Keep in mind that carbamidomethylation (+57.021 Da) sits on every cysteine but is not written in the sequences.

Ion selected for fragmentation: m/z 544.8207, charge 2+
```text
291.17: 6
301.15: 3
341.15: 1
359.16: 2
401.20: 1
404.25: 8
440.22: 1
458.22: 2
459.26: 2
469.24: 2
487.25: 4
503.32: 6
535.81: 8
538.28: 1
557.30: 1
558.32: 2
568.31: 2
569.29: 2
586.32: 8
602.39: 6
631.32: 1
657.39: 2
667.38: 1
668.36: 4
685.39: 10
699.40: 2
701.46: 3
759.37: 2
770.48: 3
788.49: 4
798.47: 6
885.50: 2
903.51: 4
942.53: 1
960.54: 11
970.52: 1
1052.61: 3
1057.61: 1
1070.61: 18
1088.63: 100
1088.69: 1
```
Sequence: KGDSVVVLSGK (99%)
Calculated mass: 1087.6237 Da
Mass error: +2.9 ppm
Share of listed intensity explained: 86%
Bonds covered: 10 of 10
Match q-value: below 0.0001
Source protein: Large ribosomal subunit protein uL24 (rplX, Q57CR9)
Organism: Brucella abortus
Observed mass: 1087.627 Da
Fragment matches:
precursor: 1088.63
y10: 960.54
b7: 685.39
b6: 586.32
y4: 404.25
precursor-H2O^2+: 535.81
y6: 602.39
y5: 503.32
y3: 291.17
b8: 798.47
y9: 903.51
b5: 487.25
y8: 788.49
b7-NH3: 668.36
y7: 701.46
y8-H2O: 770.48
b3: 301.15
a5: 459.26
a7: 657.39
int(GDSV): 359.16
b6-H2O: 568.31
a6: 558.32
b5-H2O: 469.24
b9: 885.50
b6-NH3: 569.29
b10: 942.53
b7-H2O: 667.38
int(DSVV): 401.20

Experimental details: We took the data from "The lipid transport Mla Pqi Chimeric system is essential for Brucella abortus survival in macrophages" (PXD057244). Species: Brucella abortus. The study characterises Mpc, a lipid transport complex with homology to the Mla and Pqi systems, in Brucella abortus, looking at its roles in envelope stress tolerance, macrophage survival and outer membrane vesicle lipid composition. This proteomics dataset is a Strep-tag pull-down of MpcA from a strain carrying chromosomal MpcA-StrepTag, used to identify its interaction partners. Experimental condition: material: cell lysate; extract: Strep-tag affinity pull-down of MpcA (MagStrep XT beads). Digested with trypsin. MS instrument: timsTOF Pro.